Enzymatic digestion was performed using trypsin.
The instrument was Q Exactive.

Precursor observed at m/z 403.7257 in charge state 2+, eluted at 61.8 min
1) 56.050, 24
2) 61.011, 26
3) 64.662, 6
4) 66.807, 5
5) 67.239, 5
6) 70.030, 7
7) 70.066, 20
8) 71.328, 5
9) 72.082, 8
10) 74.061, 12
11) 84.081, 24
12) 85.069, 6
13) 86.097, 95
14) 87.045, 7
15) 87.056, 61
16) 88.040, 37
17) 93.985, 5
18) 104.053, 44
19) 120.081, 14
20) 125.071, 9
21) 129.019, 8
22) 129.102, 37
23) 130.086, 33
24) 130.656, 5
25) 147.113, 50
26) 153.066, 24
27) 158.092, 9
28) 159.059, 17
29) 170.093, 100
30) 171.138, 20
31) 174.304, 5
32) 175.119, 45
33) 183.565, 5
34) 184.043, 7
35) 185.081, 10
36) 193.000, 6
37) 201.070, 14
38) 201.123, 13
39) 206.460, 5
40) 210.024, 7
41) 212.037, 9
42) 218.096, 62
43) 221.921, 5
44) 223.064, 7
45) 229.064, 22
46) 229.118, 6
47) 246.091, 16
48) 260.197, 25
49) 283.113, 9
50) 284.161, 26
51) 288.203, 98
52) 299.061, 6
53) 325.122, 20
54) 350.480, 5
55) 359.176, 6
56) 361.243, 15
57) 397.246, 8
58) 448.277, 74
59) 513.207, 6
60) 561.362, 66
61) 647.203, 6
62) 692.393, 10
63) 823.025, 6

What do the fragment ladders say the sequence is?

A precursor at m/z 403.7257 with charge 2+ means a neutral mass of 805.437 Da.

Starting from water plus a proton (19.018), the y series reads from the C-terminus:
y1 147.113: +128.095 = K
y2 260.197: +113.084 = L/I
y3 361.243: +101.046 = T
y4 448.277: +87.034 = S
y5 561.362: +113.085 = L/I
Step from the last y ion to MH+: 245.08 = a gap that could be M + N

b-ion series, N-terminus onward, starting at 1.007 (a proton):
b2 246.091: +245.084 = a gap that could be M + N
b3 359.176: +113.085 = L/I

Combined: {245.084}LSTLK. These steps give only the mass of each gap. Read L as L or I.

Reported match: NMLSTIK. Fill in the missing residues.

- NM: calculated 245.083, observed 245.084
Whole peptide: calculated 805.437 Da, measured 805.437.

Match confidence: very strong, 99%
Ions assigned:
y1+ 147.113
y2+ 260.197
y3+ 361.243
y4+ 448.277
y5+ 561.362
b2+ 246.091
b3+ 359.176
y1-H2O+ 129.102
y1-NH3+ 130.086
b2-NH3+ 229.064
a1+ 87.056
a2+ 218.096
internal LS 201.123
immonium T 74.061
immonium K-NH3 84.081
immonium L/I 86.097
immonium M 104.053